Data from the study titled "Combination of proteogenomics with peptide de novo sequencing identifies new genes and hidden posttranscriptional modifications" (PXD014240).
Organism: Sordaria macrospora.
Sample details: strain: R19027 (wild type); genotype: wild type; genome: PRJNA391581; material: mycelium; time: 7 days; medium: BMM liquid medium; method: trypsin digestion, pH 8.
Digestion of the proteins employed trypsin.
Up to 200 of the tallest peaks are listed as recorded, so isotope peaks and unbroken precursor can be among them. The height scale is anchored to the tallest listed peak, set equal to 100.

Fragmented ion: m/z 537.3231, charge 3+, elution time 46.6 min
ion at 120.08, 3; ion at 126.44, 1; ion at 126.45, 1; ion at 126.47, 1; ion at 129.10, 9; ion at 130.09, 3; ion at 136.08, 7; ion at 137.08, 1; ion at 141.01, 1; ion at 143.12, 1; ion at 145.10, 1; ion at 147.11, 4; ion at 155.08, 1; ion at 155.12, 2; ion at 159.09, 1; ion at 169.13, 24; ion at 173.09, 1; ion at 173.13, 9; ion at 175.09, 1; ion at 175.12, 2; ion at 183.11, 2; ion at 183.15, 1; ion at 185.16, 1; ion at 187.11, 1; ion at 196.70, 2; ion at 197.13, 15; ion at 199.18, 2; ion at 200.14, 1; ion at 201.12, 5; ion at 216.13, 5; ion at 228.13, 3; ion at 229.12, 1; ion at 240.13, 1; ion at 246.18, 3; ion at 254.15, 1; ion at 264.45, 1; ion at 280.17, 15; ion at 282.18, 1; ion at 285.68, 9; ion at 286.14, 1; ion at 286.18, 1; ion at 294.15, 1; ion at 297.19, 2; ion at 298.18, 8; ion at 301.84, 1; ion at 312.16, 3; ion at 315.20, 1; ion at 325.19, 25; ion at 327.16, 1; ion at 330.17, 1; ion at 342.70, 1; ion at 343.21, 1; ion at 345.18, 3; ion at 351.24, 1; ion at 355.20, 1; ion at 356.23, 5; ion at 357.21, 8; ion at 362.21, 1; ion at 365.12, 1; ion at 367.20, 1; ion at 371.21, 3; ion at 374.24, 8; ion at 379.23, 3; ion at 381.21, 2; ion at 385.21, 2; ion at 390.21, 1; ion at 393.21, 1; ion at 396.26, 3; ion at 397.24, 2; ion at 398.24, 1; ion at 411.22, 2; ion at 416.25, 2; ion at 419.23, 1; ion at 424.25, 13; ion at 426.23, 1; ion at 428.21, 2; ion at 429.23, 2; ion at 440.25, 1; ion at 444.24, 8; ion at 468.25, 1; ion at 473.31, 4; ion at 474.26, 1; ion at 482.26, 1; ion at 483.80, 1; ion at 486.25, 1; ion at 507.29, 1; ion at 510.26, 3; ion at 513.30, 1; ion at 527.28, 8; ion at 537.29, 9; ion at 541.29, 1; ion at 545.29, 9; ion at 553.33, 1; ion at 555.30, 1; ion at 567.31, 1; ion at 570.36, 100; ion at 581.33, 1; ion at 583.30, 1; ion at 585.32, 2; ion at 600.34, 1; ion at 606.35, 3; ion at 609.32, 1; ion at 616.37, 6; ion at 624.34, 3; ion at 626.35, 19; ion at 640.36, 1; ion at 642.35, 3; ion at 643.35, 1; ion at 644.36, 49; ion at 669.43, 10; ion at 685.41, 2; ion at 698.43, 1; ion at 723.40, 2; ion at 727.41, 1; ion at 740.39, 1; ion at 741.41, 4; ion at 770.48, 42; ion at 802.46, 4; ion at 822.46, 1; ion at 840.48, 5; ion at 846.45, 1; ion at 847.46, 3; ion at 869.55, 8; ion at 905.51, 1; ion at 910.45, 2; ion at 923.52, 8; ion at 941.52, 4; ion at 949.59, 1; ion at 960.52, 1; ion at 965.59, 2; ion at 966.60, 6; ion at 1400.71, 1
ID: SKEVTVPVTVPVQVK
P(correct): 0.99
Formula: C73H128N18O22
Mass error: +1.5 ppm
Matched intensity: 81%
Species: Sordaria macrospora
Precursor neutral mass: 1608.947 Da
Order taken from the database: S1-K2
What each peak is: 570.36 (y5) | 644.36 (b6) | 770.48 (y7) | 325.19 (int(PVQ)) | 169.13 (int(VP-CO)) | 626.35 (b6-H2O) | 197.13 (int(VP)) | 280.17 (int(TVP-H2O)) | 424.25 (int(VPVQ)) | 669.43 (y6) | 129.10 (y1-H2O) | 285.68 (y5++) | 545.29 (b5) | 173.13 (int(VT-CO)) | 923.52 (b9-H2O) | 527.28 (b5-H2O) | 444.24 (b4) | 298.18 (int(TVP)) | 869.55 (y8) | 357.21 (y3-NH3) | 374.24 (y3) | 966.60 (y9) | 616.37 (a6) | 840.48 (b8) | 201.12 (int(VT)) | 216.13 (b2) | 356.23 (y3-H2O) | 473.31 (y4) | 941.52 (b9) | 147.11 (y1) | 741.41 (b7) | 228.13 (int(VQ)) | 345.18 (b3) | 130.09 (y1-NH3) | 312.16 (int(EVT-H2O)) | 246.18 (y2) | 371.21 (b7++) | 723.40 (b7-H2O) | 183.11 (int(VT-H2O)) | 416.25 (a4) | 397.24 (int(VTVP)) | 429.23 (int(EVTV)) | 822.46 (b8-H2O) | 327.16 (b3-H2O) | 229.12 (int(EV)) | 553.33 (y5-NH3) | 362.21 (b7-H2O++) | 330.17 (int(EVT)) | 200.14 (int(VQ-CO)) | 483.80 (y9++) | 173.09 (b3++)